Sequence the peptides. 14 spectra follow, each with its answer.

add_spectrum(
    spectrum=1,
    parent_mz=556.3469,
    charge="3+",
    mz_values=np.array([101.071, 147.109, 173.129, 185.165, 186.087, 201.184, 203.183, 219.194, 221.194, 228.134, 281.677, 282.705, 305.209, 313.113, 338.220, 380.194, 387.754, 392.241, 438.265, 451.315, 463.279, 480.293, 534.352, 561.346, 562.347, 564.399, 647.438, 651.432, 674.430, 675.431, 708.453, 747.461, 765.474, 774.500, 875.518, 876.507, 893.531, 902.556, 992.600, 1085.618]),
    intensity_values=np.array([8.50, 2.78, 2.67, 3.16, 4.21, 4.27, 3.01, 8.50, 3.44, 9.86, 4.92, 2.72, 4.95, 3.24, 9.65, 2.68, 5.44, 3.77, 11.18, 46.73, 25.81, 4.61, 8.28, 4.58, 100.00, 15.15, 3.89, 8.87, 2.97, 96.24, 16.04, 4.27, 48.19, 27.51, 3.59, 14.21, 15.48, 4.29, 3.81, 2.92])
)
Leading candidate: [+304.2054]-SAVIVQGGSLK[+304.2054], probability 0.99
Monoisotopic mass: 1666.0239 Da
Bonds covered: 10 of 10
Species: Phaeodactylum tricornutum
Neutral mass: 1666.019 Da
Interpreted peaks:
562.347  b3
675.431  b4
765.474  y5
451.315  y1
774.500  b5
463.279  b2
708.453  y4
893.531  y6
564.399  y2
876.507  y6-NH3
438.265  y6-H2O^2
228.134  internal-VQ
651.432  y3
101.071  imm. Q
534.352  a3
305.209  tag ion
902.556  b6
747.461  y5-H2O
186.087  internal-QG
647.438  a4
992.600  y7
392.241  b1
875.518  y6-H2O
1085.618  b9-H2O
282.705  y2^2

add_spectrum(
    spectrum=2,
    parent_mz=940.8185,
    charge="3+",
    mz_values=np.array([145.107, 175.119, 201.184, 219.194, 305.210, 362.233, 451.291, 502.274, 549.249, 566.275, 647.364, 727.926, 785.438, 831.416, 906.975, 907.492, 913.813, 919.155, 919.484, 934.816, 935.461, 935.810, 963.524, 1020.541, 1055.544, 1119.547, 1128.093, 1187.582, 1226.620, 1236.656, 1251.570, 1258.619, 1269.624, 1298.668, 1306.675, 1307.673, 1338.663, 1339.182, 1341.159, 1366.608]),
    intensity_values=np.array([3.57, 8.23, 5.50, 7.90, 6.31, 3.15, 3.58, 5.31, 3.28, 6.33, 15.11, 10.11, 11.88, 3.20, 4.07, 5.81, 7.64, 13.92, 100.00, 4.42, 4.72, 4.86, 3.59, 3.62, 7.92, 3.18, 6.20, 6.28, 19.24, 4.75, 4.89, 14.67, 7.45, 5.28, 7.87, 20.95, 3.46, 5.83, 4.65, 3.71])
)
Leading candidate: [+304.2054]-GGLDFLK[+304.2054]DDENINSQPFM[+15.9949]R, probability 0.99
Monoisotopic mass: 2819.4374 Da
Bonds covered: 9 of 18
Species: Phaeodactylum tricornutum
Neutral mass: 2819.434 Da
Interpreted peaks:
919.484  p-CH4SO^3
647.364  b4
785.438  b9^2
727.926  b8^2
175.119  y1
1055.544  b14-NH3^2
566.275  y4
305.210  tag ion
1187.582  y10-CH4SO
1128.093  b15^2
502.274  y4-CH4SO
1251.570  y10
934.816  p-H2O^3
906.975  b11^2
1366.608  y11
1020.541  b13^2
963.524  b12^2
549.249  y4-NH3
362.233  b1

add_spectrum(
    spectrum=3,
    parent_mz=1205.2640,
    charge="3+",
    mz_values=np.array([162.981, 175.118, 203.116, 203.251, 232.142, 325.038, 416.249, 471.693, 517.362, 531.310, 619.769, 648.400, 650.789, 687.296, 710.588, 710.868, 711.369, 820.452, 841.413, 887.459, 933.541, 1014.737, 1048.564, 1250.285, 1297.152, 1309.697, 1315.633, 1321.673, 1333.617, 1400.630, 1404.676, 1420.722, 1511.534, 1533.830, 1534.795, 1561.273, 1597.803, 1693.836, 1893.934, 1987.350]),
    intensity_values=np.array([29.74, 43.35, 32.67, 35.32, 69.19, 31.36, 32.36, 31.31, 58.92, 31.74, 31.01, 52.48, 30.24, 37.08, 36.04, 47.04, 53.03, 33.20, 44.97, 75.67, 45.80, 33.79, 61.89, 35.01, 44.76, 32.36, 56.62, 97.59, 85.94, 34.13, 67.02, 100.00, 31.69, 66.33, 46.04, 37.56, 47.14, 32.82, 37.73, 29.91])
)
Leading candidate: [+304.2054]-VIMGDIDTGDVLM[+15.9949]TSEVLAGSSAGSPQTTLDGR, probability 0.90
Monoisotopic mass: 3612.7806 Da
Bonds covered: 13 of 32
Species: Phaeodactylum tricornutum
Neutral mass: 3612.770 Da
Interpreted peaks:
1420.722  b11
1321.673  b10
1333.617  y14
887.459  y8
232.142  y2
1404.676  y15
1533.830  b12
1048.564  b7
517.362  b2
1315.633  y14-H2O
648.400  b3
933.541  b6
175.118  y1
820.452  b5

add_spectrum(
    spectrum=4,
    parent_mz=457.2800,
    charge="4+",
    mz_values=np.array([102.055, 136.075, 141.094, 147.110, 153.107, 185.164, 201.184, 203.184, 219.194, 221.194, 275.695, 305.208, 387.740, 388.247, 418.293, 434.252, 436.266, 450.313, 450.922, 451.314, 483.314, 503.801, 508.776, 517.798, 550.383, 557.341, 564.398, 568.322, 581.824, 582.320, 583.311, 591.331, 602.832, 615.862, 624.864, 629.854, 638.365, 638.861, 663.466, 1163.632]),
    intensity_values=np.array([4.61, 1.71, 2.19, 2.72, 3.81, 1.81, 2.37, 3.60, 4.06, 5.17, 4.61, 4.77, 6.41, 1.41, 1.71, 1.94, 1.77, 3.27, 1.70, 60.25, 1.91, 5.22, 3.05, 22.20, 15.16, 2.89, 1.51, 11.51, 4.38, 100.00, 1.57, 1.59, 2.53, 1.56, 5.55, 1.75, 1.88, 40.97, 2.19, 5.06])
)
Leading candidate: [+304.2054]-ELRAPYELVK[+304.2054], probability 0.99
Monoisotopic mass: 1825.0923 Da
Bonds covered: 7 of 9
Species: Phaeodactylum tricornutum
Neutral mass: 1825.091 Da
Interpreted peaks:
582.320  b7^2
451.314  y1
638.861  b8^2
517.798  b6^2
550.383  y2
387.740  b4^2
1163.632  b7
305.208  tag ion
102.055  imm. E
275.695  y2^2
663.466  y3
434.252  b1
436.266  b5^2
629.854  b8-H2O^2
136.075  imm. Y
388.247  y4-NH3^2

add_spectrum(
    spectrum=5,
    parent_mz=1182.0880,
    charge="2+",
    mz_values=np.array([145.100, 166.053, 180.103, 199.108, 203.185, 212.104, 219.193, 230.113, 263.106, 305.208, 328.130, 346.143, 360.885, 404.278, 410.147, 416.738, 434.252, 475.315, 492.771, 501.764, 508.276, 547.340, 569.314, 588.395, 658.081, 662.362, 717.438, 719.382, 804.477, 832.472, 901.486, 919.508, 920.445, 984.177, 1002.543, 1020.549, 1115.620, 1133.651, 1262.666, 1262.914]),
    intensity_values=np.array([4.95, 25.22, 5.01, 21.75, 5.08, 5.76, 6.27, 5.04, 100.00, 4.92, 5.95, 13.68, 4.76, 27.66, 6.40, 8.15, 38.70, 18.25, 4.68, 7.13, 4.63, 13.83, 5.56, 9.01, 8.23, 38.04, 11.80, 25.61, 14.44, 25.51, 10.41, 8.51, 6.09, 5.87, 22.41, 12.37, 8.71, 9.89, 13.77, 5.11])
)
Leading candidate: [+304.2054]-EIDGISTIETQTFTLM[+15.9949]PM[+15.9949], probability 0.99
Monoisotopic mass: 2362.1591 Da
Bonds covered: 12 of 17
Species: Phaeodactylum tricornutum
Neutral mass: 2362.161 Da
Interpreted peaks:
263.106  y2
434.252  b1
662.362  b3
719.382  b4
832.472  b5
166.053  y1
1002.543  b7-H2O
199.108  y2-CH4SO
804.477  a5
547.340  b2
1262.666  b9
346.143  y3-CH4SO
1020.549  b7
901.486  b6-H2O
1133.651  b8
1115.620  b8-H2O
919.508  b6
410.147  y3
212.104  internal-TQ-H2O
230.113  internal-TQ

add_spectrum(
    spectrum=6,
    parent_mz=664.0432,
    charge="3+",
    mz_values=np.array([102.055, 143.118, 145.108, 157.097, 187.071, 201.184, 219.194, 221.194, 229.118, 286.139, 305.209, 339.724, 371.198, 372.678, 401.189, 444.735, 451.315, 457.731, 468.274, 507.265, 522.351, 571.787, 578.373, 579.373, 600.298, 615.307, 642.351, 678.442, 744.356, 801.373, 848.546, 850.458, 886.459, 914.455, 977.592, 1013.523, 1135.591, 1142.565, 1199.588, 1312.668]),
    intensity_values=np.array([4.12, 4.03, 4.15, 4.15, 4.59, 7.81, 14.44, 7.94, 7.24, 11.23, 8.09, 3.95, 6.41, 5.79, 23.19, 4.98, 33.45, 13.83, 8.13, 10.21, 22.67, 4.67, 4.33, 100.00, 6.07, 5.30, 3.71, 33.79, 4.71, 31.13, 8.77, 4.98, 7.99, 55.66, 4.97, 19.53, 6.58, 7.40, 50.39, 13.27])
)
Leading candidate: [+304.2054]-YM[+15.9949]EGLVEGLVGAK[+304.2054], probability 0.99
Monoisotopic mass: 1989.1066 Da
Bonds covered: 12 of 12
Species: Phaeodactylum tricornutum
Neutral mass: 1989.108 Da
Interpreted peaks:
579.373  y3
914.455  b5
1199.588  b8
678.442  y4
451.315  y1
801.373  b4
522.351  y2
1013.523  b6
1312.668  b9
286.139  internal-VEG
848.546  y6
468.274  b1
305.209  tag ion
886.459  a5
1142.565  b7
229.118  internal-VE
1135.591  b8-CH4SO
615.307  b2
850.458  b5-CH4SO
977.592  y7
744.356  b3
187.071  internal-EG
157.097  internal-VG
102.055  imm. E
339.724  y4^2

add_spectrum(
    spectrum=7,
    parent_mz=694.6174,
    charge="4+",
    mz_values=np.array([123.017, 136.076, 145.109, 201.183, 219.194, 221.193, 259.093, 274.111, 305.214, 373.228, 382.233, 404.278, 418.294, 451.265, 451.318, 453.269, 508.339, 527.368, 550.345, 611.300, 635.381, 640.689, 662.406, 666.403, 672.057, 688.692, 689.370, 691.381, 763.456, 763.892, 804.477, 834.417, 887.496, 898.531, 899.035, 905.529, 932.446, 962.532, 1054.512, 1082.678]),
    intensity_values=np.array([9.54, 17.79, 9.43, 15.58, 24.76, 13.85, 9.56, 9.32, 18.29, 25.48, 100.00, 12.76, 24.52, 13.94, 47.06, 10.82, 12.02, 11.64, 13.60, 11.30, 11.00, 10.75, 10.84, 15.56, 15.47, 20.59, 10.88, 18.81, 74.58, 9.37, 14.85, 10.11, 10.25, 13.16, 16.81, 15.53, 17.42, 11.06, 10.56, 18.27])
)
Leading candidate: [+304.2054]-TGDLLTGNSTFGSADASLPGTGK[+304.2054], probability 0.90
Monoisotopic mass: 2774.4548 Da
Bonds covered: 8 of 22
Species: Phaeodactylum tricornutum
Neutral mass: 2774.440 Da
Interpreted peaks:
382.233  y5^2
763.456  y5
451.318  y1
373.228  y5-H2O^2
691.381  b4
305.214  tag ion
666.403  y4
905.529  b6
804.477  b5
508.339  y2
962.532  b7

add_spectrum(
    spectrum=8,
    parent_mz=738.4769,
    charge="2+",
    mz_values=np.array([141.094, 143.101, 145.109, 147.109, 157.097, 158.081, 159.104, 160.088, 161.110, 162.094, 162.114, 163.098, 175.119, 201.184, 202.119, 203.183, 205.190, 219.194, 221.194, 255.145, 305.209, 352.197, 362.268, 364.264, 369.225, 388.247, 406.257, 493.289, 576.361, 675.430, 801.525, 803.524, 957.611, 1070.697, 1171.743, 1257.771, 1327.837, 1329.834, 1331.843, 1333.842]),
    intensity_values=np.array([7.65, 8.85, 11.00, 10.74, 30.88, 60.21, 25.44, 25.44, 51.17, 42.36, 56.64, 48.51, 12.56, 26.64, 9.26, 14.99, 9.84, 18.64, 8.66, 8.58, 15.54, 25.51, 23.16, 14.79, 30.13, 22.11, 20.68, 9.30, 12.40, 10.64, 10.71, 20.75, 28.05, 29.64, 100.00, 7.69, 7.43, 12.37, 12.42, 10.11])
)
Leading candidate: [+304.2054]-TLGVK[+304.2054]PPR, probability 0.99
Monoisotopic mass: 1474.9445 Da
Bonds covered: 6 of 7
Species: Phaeodactylum tricornutum
Neutral mass: 1474.939 Da
Interpreted peaks:
369.225  y3
1070.697  y7
957.611  y6
352.197  y3-NH3
406.257  b1
305.209  tag ion
175.119  y1
576.361  b3
801.525  y4
675.430  b4
255.145  y2-NH3

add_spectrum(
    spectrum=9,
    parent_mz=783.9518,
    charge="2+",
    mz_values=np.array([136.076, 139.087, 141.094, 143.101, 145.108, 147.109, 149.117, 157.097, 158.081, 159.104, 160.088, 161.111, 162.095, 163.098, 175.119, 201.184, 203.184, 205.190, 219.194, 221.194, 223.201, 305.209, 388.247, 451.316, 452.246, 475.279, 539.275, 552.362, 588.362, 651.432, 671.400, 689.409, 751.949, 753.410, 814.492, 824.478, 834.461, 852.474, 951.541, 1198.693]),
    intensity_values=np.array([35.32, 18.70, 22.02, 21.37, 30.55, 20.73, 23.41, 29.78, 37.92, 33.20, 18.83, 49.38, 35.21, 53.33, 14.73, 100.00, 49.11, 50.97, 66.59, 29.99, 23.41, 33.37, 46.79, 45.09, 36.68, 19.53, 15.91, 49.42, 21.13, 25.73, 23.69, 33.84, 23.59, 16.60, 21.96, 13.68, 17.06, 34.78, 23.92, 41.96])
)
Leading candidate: [+304.2054]-M[+15.9949]SLTYVTK[+304.2054], probability 0.99
Monoisotopic mass: 1565.8948 Da
Bonds covered: 6 of 7
Species: Phaeodactylum tricornutum
Neutral mass: 1565.889 Da
Interpreted peaks:
552.362  y2
451.316  y1
452.246  b1
136.076  imm. Y
852.474  b5-CH4SO
689.409  b4-CH4SO
305.209  tag ion
651.432  y3
951.541  b6-CH4SO
751.949  p-CH4SO^2
814.492  y4
588.362  b3-CH4SO
475.279  b2-CH4SO
753.410  b4
539.275  b2

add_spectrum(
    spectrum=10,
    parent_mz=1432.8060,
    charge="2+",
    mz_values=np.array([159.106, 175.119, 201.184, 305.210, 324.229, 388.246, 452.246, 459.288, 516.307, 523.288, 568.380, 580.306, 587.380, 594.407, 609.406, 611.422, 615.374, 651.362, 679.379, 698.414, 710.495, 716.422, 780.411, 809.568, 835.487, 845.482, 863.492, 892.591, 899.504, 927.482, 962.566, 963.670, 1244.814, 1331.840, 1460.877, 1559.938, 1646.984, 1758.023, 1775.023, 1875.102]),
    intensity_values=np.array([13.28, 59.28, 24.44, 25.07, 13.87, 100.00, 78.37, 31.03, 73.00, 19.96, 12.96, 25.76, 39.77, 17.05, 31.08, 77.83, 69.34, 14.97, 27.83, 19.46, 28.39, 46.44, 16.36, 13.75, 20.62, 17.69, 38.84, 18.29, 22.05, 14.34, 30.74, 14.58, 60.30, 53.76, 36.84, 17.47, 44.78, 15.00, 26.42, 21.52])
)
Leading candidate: [+304.2054]-M[+15.9949]AGVTFVQSVESPALAM[+15.9949]VVPLLLR, probability 0.90
Monoisotopic mass: 2863.5858 Da
Bonds covered: 11 of 23
Species: Phaeodactylum tricornutum
Neutral mass: 2863.597 Da
Interpreted peaks:
452.246  b1
611.422  y5
516.307  b3-CH4SO
615.374  b4-CH4SO
1244.814  y12-CH4SO
175.119  y1
1331.840  y13-CH4SO
716.422  b5-CH4SO
1646.984  y16-CH4SO
863.492  b6-CH4SO
1460.877  y14-CH4SO
459.288  b2-CH4SO
962.566  b7-CH4SO
710.495  y6
679.379  b4
580.306  b3
305.210  tag ion
523.288  b2
698.414  y13^2
892.591  y8-CH4SO
594.407  y5-NH3
780.411  b5
927.482  b6
324.229  internal-PLL
809.568  y7

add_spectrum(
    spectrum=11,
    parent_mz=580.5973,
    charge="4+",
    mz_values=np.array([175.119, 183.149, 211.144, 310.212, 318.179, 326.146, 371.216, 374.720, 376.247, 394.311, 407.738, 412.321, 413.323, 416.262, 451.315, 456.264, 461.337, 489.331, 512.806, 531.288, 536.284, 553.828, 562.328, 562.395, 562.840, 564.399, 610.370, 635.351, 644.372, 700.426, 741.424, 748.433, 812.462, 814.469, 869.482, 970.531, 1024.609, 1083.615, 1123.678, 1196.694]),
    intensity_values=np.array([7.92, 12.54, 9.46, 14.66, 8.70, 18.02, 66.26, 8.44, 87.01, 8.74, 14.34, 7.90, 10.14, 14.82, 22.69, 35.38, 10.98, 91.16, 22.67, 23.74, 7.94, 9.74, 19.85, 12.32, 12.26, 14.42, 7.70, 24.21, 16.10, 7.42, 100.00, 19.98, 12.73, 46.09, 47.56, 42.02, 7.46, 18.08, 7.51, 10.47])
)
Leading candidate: [+304.2054]-ALPGGNPLVILTGAPLDLQR, probability 0.99
Monoisotopic mass: 2318.3629 Da
Bonds covered: 15 of 19
Species: Phaeodactylum tricornutum
Neutral mass: 2318.360 Da
Interpreted peaks:
741.424  y6
489.331  b2
376.247  b1
371.216  y6^2
869.482  y8
814.469  b6
970.531  y9
531.288  y4
1083.615  y10
326.146  internal-PGGN
644.372  y5
416.262  y3
310.212  internal-PLV
812.462  y7
183.149  internal-LP-CO
461.337  a2
1196.694  y11
211.144  internal-LP
536.284  internal-PGGNPL
175.119  y1
1123.678  b9
1024.609  b8
700.426  b5

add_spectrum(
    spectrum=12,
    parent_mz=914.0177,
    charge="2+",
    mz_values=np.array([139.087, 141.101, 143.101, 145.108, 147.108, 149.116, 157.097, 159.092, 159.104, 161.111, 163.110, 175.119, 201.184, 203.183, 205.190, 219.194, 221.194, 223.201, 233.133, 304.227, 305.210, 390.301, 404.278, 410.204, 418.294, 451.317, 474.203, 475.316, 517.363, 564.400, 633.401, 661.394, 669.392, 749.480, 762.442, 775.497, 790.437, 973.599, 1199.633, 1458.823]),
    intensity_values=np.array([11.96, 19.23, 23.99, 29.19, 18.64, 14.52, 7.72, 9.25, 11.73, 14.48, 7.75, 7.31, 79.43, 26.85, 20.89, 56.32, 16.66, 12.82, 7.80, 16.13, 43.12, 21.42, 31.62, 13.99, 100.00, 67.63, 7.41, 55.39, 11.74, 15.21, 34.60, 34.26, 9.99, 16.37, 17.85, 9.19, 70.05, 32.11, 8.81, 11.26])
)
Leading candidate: [+304.2054]-LGWEPTM[+15.9949]QIK[+304.2054], probability 0.99
Monoisotopic mass: 1826.0222 Da
Bonds covered: 6 of 9
Species: Phaeodactylum tricornutum
Neutral mass: 1826.021 Da
Interpreted peaks:
418.294  b1
790.437  b4
451.317  y1
475.316  b2
305.210  tag ion
633.401  a3
661.394  b3
973.599  y6-CH4SO
390.301  a1
762.442  a4
564.400  y2
159.092  imm. W
775.497  y4-CH4SO
1199.633  b8-CH4SO
474.203  internal-PTM[+15.9949]Q

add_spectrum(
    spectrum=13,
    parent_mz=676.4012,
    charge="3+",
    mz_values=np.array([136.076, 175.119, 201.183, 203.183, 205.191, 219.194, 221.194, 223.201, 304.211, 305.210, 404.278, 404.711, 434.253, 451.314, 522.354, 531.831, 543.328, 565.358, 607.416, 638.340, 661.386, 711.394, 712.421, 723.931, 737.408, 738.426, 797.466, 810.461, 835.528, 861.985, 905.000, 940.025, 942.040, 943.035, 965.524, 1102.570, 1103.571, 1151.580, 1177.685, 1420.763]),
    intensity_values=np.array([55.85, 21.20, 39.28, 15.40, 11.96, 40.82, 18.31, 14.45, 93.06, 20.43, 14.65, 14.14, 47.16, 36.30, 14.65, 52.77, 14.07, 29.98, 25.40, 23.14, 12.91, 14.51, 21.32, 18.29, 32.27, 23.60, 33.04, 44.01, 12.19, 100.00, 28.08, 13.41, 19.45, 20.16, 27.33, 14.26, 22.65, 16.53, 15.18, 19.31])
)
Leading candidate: [+304.2054]-EFGVIDQVLDK[+304.2054]R, probability 0.99
Monoisotopic mass: 2026.1672 Da
Bonds covered: 9 of 11
Species: Phaeodactylum tricornutum
Neutral mass: 2026.182 Da
Interpreted peaks:
304.211  y2^2
531.831  y6^2
434.253  b1
797.466  y11^2
737.408  b4
965.524  b6
607.416  y2
638.340  b3
175.119  y1
305.210  tag ion
1420.763  b10
723.931  y10^2
1177.685  y7
835.528  y4

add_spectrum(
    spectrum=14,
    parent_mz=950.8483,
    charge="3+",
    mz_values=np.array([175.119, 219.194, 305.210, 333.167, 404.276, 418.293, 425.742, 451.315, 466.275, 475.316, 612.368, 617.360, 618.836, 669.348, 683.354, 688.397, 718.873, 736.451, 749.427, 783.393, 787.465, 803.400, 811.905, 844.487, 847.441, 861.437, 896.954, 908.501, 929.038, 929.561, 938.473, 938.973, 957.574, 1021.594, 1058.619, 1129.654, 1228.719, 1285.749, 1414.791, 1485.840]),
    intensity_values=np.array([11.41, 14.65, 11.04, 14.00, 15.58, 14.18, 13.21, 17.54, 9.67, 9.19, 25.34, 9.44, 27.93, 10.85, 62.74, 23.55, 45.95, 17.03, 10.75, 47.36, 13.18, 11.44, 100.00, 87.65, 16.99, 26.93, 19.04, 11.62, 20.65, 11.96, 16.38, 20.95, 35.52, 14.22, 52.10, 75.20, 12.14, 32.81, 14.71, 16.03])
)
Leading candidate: [+304.2054]-VAHHTVTGEEAEGVATIGVAVETLR, probability 0.99
Monoisotopic mass: 2849.5190 Da
Bonds covered: 18 of 24
Species: Phaeodactylum tricornutum
Neutral mass: 2849.523 Da
Interpreted peaks:
811.905  b13^2
844.487  y8
1129.654  y11
683.354  b10^2
1058.619  y10
783.393  b12^2
718.873  b11^2
957.574  y9
1285.749  y13
618.836  b9^2
861.437  b14^2
612.368  b3
688.397  y6
938.973  b16-H2O^2+i
896.954  b15^2
938.473  b16-H2O^2
1485.840  y15
404.276  b1
1414.791  y14
425.742  b5^2
787.465  y7
1228.719  y12
175.119  y1
305.210  tag ion
749.427  b4
466.275  b6-H2O^2
617.360  y5
475.316  b2

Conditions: Sample source (organism): Phaeodactylum tricornutum. Protein cleavage by trypsin. Spectra were acquired on LTQ Orbitrap Velos.